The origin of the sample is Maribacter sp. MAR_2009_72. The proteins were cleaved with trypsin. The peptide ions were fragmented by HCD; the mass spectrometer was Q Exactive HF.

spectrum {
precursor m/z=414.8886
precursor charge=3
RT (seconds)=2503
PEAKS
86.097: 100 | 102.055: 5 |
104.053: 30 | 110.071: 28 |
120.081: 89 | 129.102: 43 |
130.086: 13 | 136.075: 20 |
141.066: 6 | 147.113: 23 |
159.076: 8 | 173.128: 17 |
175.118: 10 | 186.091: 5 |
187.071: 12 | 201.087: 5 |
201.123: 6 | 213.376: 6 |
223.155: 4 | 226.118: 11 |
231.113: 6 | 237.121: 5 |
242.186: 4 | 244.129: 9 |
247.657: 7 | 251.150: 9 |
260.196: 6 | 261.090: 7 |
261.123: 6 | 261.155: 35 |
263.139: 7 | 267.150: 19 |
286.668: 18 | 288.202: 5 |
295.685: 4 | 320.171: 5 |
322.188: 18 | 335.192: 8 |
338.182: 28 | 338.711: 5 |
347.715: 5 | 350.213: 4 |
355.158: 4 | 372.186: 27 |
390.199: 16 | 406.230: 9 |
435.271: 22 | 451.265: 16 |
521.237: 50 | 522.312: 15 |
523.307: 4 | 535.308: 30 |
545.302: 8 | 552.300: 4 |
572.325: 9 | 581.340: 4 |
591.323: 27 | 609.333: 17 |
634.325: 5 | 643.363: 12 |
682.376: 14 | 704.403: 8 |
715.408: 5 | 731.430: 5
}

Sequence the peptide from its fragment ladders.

With a charge of 3+, the precursor at m/z 414.8886 amounts to 1241.644 Da as a neutral molecule.

Start at 19.018 (water plus a proton) and follow the y series from the C-terminus:
y1 147.113: +128.095 = K
y2 261.155: +114.042 = N
y3 390.199: +129.044 = E
y4 521.237: +131.038 = M
y5 634.325: +113.088 = L/I
MH+ - last y ion: 608.33 = a gap of unknown composition

The b-ion series, read from the N-terminus, with a start of 1.007 (one proton):
b2 201.123: +200.116 = a gap (could be L/I + S, or T + V, in either order)
b3 338.182: +137.059 = H
b4 451.265: +113.083 = L/I
b6 609.333: +158.068 = a gap (could be A + S, or G + T, in either order)

These singly charged ions give only part of the sequence: <gap 200.116>HL<gap 158.068>LMENK. Read L as L or I.

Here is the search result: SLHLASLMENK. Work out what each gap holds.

The gap of 200.116 is SL, calculated 200.116.
The gap of 158.068 is AS, calculated 158.069.
Whole peptide: calculated 1241.644 Da, measured 1241.644.

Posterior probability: 99%
Fragment annotation:
immonium L/I	86.097
y4	521.237
y1-18	129.102
y2	261.155
immonium M	104.053
b3	338.182
immonium H	110.071
y3-18	372.186
b6-18	591.323
y1	147.113
int LHLA	435.271
int HLA	322.188
b6	609.333
a2	173.128
y3	390.199
b4	451.265
y1-17	130.086
int LH	251.150
y2-17	244.129
int AS	159.076
b7-18	704.403
int ME	261.090
y4^2+	261.123
b2	201.123
int AS-18	141.066
b3-18	320.171
y5	634.325
immonium E	102.055
a6	581.340
int LH-28	223.155